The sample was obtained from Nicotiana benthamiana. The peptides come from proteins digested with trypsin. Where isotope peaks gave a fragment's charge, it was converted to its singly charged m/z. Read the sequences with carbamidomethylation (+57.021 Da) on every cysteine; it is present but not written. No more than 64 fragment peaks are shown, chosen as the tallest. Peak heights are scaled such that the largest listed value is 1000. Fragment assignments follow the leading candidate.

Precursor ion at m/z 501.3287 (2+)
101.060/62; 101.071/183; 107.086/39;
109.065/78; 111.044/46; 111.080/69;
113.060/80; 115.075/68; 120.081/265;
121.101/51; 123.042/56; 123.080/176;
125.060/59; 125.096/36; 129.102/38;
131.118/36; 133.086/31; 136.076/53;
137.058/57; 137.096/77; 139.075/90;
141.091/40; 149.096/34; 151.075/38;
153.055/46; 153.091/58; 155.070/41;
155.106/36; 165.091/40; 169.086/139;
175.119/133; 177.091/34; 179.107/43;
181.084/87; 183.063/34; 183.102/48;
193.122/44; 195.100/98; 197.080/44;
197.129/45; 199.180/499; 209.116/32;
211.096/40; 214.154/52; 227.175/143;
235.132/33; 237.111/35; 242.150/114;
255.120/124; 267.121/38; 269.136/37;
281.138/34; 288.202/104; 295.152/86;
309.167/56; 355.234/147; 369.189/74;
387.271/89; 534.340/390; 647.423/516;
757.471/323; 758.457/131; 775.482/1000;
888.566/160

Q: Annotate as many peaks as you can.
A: 175.119 (y1 +R), 288.202 (y2 +L), 387.271 (y3 +V), 534.340 (y4 +F), 647.423 (y5 +L), 775.482 (y6 +Q), 888.566 (y7 +L), 227.175 (b2 +LL), 355.234 (b3 +Q), 758.457 (y6-NH3), 199.180 (a2), 214.154 (int LQ-CO), 242.150 (int LQ), 101.071 (immonium Q), 120.081 (immonium F)

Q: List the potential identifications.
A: {"LLQLFVLR": "firm, 99%"}

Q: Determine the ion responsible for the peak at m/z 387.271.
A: That's y3 at m/z 387.271, in other words the last 3 residues (VLR), charge 1+.

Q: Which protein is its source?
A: Uncharacterized protein LOC104233751 (LOC104233751, A0A1U7X018, Nicotiana sylvestris), residues 587 to 594; number of other genes with the same peptide: 2.

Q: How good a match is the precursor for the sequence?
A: Compared with the calculated m/z (501.3289), the error amounts to -0.5 ppm.